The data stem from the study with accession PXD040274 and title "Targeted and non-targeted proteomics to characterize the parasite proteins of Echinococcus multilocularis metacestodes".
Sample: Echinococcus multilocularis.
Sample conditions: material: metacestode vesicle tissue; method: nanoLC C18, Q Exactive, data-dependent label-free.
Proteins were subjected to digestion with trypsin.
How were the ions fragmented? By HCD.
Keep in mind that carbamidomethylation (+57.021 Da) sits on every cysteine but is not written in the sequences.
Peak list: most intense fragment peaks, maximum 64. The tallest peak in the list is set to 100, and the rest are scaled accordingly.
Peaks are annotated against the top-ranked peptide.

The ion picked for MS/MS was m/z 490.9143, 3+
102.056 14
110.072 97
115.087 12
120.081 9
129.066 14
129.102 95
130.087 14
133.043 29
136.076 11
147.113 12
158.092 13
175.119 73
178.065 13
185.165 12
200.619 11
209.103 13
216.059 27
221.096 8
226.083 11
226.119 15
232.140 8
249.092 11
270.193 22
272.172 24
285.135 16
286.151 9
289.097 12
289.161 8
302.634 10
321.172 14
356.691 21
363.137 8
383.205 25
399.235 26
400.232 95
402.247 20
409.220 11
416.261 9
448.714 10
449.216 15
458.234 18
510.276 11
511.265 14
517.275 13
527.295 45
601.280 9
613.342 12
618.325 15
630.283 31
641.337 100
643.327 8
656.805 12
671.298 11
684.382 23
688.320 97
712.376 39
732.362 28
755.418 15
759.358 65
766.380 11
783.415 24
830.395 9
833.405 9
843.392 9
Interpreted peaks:
- 102.056: E immonium
- 133.043: C(cam) immonium
- 158.092: y(1)-NH3
- 175.119: y(1)
- 200.619: y(3)++
- 226.119: internal QP
- 270.193: b(2)
- 286.151: y(2)-NH3
- 289.097: internal CQ
- 321.172: b(5)++
- 356.691: b(6)++
- 383.205: y(3)-NH3
- 399.235: b(3)
- 400.232: y(3)
- 510.276: y(4)-H2O
- 511.265: y(4)-NH3
- 527.295: b(4)
- 613.342: a(5)
- 641.337: b(5)
- 671.298: y(5)-NH3
- 684.382: a(6)
- 688.320: y(5)
- 712.376: b(6)
- 755.418: a(7)
- 759.358: y(6)
- 766.380: b(7)-NH3
- 783.415: b(7)
- 830.395: y(7)
Top candidate: RLEQNAACQPQR
How sure: 99%
Monoisotopic mass: 1469.7157 Da; Error: +3.6 ppm; Matched intensity: 57%